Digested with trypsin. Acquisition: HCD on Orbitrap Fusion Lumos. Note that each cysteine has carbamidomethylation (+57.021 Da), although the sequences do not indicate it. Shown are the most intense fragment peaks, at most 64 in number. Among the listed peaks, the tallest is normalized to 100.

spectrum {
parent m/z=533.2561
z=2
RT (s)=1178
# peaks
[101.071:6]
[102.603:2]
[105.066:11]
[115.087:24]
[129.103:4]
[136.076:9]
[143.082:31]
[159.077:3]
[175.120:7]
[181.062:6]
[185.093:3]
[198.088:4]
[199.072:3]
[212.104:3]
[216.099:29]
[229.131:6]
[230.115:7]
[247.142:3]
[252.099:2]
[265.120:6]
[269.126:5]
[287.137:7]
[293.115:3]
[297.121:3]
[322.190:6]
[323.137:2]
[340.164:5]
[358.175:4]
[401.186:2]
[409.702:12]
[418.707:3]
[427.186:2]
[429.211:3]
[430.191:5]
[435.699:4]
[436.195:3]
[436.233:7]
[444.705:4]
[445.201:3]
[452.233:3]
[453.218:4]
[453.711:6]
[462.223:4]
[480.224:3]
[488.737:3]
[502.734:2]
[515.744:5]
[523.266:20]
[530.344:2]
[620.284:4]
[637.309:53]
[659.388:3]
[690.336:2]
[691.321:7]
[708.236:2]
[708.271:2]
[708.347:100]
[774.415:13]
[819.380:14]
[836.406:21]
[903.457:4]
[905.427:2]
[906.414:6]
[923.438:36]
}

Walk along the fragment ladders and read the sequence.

The uncharged mass of the precursor at m/z 533.2561 (2+) is 1064.498 Da.

y ladder (C-terminus first), start = water + proton (19.018):
y1 175.120: +156.102 = R
y2 322.190: +147.070 = F
y3 436.233: +114.043 = N
y4 523.266: +87.033 = S
y5 637.309: +114.043 = N
y6 708.347: +71.038 = A
y7 836.406: +128.059 = Q
y8 923.438: +87.032 = S
Final y -> MH+: 142.07 = a gap consistent with A + A

b ladder, read from the N-terminal end, beginning with a proton (1.007):
b2 143.082: +142.075 = a gap consistent with A + A
b3 230.115: +87.033 = S
b4 358.175: +128.060 = Q
b5 429.211: +71.036 = A

Reading, N- to C-terminus: [142.075]SQANSNFR (unresolved stretches are given as masses).

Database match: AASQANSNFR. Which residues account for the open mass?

- AA: calculated 142.074, observed 142.075
Total: 1064.500 Da calculated, 1064.498 Da from the precursor.

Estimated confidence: 0.99
Interpreted peaks:
  101.071 Imm-Q
  115.087 a2
  143.082 b2
  159.077 internal AS
  175.120 y1
  198.088 internal SQ-H2O
  212.104 b3-H2O
  216.099 internal SQ
  230.115 b3
  269.126 internal ASQ-H2O
  287.137 internal ASQ
  322.190 y2
  340.164 b4-H2O
  358.175 b4
  409.702 y7-H2O++
  418.707 y7++
  429.211 b5
  436.233 y3
  453.218 y8-H2O++
  453.711 y8-NH3++
  462.223 y8++
  488.737 y9-H2O++
  523.266 y4
  620.284 y5-NH3
  637.309 y5
  690.336 y6-H2O
  691.321 y6-NH3
  708.347 y6
  819.380 y7-NH3
  836.406 y7
  905.427 y8-H2O
  906.414 y8-NH3
  923.438 y8
Probably mixed in: YEDEINKR (2+), giving b2 293.115, y4 530.344, y5 659.388, y6 774.415, y7 903.457